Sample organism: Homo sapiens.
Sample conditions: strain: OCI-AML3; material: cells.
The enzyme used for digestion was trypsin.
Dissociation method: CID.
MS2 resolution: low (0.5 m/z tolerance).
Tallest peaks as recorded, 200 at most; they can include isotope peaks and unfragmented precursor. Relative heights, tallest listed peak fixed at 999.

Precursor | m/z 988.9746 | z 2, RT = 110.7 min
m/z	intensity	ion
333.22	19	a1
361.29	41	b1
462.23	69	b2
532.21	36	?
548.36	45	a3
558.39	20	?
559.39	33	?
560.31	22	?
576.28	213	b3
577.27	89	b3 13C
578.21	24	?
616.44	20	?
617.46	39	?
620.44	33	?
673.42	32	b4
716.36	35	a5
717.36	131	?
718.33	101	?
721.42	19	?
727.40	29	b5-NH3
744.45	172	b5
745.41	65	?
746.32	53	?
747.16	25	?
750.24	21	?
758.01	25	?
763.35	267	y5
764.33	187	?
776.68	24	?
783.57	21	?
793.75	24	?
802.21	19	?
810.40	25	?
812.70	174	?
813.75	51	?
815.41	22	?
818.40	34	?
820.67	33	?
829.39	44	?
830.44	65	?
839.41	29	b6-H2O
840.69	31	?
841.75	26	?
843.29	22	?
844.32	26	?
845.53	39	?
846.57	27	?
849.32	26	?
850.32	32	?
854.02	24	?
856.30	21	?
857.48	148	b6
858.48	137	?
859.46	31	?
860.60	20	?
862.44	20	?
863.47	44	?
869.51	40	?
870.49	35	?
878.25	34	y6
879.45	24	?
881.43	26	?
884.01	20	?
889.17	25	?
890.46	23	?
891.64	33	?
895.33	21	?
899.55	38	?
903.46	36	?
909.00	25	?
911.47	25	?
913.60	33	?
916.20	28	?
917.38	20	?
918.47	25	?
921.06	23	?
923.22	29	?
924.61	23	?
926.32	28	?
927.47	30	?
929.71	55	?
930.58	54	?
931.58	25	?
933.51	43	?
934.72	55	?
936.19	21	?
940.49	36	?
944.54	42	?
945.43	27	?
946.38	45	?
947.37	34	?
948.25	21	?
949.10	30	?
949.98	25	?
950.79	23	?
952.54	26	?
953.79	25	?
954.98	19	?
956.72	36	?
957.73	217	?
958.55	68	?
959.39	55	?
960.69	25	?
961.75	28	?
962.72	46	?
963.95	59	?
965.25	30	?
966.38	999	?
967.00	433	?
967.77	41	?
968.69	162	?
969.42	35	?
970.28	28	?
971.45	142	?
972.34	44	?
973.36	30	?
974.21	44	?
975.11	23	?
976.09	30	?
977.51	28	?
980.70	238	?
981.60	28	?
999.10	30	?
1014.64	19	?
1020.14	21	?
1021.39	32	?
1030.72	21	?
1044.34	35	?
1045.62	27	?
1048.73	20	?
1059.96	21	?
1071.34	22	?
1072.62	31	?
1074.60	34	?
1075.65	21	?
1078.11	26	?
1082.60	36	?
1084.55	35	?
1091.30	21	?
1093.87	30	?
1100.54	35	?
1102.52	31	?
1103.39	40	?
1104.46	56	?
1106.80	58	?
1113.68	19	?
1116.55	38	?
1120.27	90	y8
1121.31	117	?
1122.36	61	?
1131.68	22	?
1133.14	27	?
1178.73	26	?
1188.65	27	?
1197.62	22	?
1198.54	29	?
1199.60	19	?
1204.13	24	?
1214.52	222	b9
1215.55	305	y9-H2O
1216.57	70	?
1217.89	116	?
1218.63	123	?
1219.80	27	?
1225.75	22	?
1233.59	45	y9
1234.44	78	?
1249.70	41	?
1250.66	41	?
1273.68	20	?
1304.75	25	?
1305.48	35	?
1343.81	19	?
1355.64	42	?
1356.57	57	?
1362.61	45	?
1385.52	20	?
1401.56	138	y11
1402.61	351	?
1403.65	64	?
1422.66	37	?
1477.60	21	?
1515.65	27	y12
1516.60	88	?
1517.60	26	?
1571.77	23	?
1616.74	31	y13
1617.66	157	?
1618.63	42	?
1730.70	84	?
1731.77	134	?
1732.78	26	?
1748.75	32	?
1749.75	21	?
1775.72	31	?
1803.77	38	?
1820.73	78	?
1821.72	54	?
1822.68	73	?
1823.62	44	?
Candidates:
  [+229.1629]-MTNPAIQNDFS[+27.9949]YYR - probable
Elemental formula: C85[13C]4H130N21[15N]O27S | Backbone bonds with an ion: 8 of 13 | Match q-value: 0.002 | Protein's organism: Homo sapiens | Measured neutral mass: 1975.935 Da | Residues the ladder does not order: Q7-N8, F10-R14